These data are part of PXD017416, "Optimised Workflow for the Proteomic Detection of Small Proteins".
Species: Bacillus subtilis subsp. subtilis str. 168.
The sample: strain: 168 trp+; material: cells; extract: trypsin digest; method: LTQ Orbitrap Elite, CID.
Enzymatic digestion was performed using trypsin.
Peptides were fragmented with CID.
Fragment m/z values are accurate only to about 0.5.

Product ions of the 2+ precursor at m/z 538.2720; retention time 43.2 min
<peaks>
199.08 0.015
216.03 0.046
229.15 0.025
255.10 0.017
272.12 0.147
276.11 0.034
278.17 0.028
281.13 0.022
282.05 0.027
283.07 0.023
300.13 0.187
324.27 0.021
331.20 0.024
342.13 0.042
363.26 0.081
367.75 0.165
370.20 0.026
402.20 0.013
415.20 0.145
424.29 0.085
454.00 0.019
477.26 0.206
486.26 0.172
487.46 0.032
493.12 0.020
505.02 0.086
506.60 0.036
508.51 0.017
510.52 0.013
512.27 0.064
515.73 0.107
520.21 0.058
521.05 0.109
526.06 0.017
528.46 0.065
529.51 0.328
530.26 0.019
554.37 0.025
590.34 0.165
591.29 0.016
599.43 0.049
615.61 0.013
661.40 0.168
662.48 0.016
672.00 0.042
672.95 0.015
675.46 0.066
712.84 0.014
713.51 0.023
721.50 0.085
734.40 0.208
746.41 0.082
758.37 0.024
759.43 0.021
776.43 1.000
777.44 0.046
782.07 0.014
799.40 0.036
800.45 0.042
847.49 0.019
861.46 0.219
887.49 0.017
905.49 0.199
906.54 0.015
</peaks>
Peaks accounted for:
* 276.11 = y2
* 363.26 = y3
* 477.26 = y4
* 590.34 = y5
* 661.40 = y6
* 331.20 = y6^2+
* 776.43 = y7
* 905.49 = y8
* 300.13 = b2
* 415.20 = b3
* 486.26 = b4
* 599.43 = b5
* 713.51 = b6
* 800.45 = b7
* 758.37 = y7-H2O
* 272.12 = a2
* 529.51 = p-H2O^2+
* 591.29 = y5 iso1
* 662.48 = y6 iso1
* 777.44 = y7 iso1
* 906.54 = y8 iso1
Candidate sequences:
1) [Carbamidomethyl]-IEDALNSTR - leaning
Observed mass: 1074.529 Da